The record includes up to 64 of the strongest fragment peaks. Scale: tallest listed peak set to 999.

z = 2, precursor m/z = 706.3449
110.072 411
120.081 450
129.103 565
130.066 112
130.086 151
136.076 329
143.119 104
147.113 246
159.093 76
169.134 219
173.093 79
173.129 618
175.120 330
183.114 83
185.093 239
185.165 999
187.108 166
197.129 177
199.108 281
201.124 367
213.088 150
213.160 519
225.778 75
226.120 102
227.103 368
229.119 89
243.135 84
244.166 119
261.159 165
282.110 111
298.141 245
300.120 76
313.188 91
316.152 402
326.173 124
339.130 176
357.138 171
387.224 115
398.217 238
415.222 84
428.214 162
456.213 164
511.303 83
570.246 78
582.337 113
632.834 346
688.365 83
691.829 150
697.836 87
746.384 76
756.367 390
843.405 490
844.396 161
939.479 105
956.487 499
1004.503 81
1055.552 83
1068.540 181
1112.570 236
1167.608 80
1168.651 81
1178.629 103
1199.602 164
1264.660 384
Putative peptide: DPSGVLSPYSFSR (confidence 99%)
Bond coverage: 7 of 12
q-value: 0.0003
Organism: Triticum aestivum
Residues whose order the peaks leave open: D1-P2, P8-S12
Matched peaks: 956.487 (y8) | 843.405 (y7) | 120.081 (immonium F) | 756.367 (y6) | 175.120 (y1) | 136.076 (immonium Y) | 185.093 (a2) | 1112.570 (y10) | 339.130 (b4-H2O) | 357.138 (b4) | 456.213 (b5) | 1199.602 (y11) | 428.214 (a5) | 213.088 (b2) | 282.110 (b3-H2O) | 697.836 (parent-NH3(2+)) | 1055.552 (y9) | 300.120 (b3)

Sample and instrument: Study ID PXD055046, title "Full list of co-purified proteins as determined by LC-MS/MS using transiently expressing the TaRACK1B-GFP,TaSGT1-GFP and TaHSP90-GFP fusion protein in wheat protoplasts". Organism: Triticum aestivum. Protoplasts harvested 16 h after transfection, lysed, immunoprecipitated on beads, glycine elution; SDS lysis, overnight trypsin digestion, C18 desalting; nanoLC (Easy nLC) Q Exactive LC-MS/MS, data-dependent acquisition. Sample conditions: material: protoplasts; genotype: transient expression of TaSGT1-GFP; treatment: bait TaSGT1-GFP; time: 16 h after transfection; extract: immunoprecipitation eluate. Enzyme: trypsin. Which fragmentation method? HCD.